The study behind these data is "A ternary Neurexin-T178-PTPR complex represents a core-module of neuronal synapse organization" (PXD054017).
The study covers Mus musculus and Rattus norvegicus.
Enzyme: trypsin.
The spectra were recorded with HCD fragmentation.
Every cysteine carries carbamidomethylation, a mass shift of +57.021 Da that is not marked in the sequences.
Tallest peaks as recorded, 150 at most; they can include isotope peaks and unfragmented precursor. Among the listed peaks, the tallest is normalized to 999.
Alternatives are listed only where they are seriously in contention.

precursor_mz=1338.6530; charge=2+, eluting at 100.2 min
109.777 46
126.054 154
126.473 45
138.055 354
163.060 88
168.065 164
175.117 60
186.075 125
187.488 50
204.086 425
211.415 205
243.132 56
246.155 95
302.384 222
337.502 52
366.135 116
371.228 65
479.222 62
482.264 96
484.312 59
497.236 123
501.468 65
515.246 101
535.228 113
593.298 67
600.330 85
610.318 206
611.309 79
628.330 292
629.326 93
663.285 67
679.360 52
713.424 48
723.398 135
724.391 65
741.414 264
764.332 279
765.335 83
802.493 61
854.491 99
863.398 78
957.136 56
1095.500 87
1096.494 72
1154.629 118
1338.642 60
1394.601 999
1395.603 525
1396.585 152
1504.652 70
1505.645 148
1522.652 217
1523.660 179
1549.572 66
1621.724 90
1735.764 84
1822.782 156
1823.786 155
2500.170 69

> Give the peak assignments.
ion	m/z
y1 +R	175.117
y2 +A	246.155
y4 +CE	535.228
y5 +Q	663.285
y6 +T	764.332
y7 +V	863.398
y9 +TM	1095.500
y12 +PSD	1394.601
y13 +Q	1522.652
y14 +V	1621.724
y15 +N	1735.764
y16 +S	1822.782
b2 +IE	243.132
b5 +QGS	515.246
b6 +L	628.330
b7 +I	741.414
b8 +L	854.491
b11 +SNV	1154.629
y13-H2O	1504.652
y13-NH3	1505.645
b5-H2O	497.236
b6-H2O	610.318
b6-NH3	611.309
b7-H2O	723.398
b7-NH3	724.391
a6	600.330
a7	713.424
precursor^2	1338.642
int GSLI	371.228
b6+i	629.326
y6+i	765.335
y9+i	1096.494
y12+i	1395.603
y12+2i	1396.585
y13+i	1523.660
y16+i	1823.786

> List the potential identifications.
IEQGSLILSNVQPSDTMVTQCEAR
Match probability: 99%
Also possible: none close

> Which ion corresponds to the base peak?
The ion y12 gives the peak at m/z 1394.601; it corresponds to the last 12 residues (PSDTMVTQCEAR), charge 1+.